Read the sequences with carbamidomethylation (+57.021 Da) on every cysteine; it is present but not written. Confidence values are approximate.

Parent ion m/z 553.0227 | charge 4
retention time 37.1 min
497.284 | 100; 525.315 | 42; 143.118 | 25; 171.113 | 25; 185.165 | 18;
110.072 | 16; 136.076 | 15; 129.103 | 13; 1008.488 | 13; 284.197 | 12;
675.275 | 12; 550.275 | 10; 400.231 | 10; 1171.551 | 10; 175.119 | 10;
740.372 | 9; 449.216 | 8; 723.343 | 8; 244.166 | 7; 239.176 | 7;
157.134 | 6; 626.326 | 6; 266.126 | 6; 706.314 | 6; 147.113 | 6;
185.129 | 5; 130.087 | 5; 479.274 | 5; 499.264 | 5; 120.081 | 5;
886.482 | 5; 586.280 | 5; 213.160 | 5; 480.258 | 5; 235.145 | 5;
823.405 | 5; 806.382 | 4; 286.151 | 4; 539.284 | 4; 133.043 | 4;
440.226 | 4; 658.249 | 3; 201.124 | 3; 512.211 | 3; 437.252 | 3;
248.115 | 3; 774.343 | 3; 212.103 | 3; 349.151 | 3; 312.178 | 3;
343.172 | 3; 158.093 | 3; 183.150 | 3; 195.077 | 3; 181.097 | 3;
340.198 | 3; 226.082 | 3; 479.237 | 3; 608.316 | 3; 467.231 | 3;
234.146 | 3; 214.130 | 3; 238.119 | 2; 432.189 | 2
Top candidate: GAHVNAVNQNGCTPLHYAASK
Assignment confidence: probable, 90%
Elemental formula: C93H145N31O30S; Calculated monoisotopic mass: 2208.0494 Da; Error: +5.5 ppm; Bond coverage: 7 of 20; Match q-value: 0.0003; Measured neutral mass: 2208.062 Da; Residues the ladder does not order: G1-H3, V4-N5, V7-T13, P14-H16, Y17-A19
Ions assigned: 110.07: immonium H | 136.08: immonium Y | 129.10: y1-H2O | 550.28: b6 | 266.13: b3 | 147.11: y1 | 130.09: y1-NH3 | 886.48: y8 | 539.28: y5 | 133.04: immonium C(cam) | 248.12: b3-H2O | 479.24: b5 | 234.15: y2

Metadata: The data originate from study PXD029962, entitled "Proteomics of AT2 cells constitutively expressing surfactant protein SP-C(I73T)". Source organism: Mus musculus. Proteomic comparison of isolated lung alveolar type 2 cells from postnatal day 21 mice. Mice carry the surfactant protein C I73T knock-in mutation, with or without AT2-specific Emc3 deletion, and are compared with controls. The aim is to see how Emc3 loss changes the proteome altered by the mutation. Sample conditions: strain: C57BL/6J; material: isolated lung alveolar type 2 cells; genotype: Sftpc I73T knock-in (I73T/CreERT). Enzymatic digestion was performed using trypsin. Fragmentation by HCD; spectra measured on Q Exactive HF.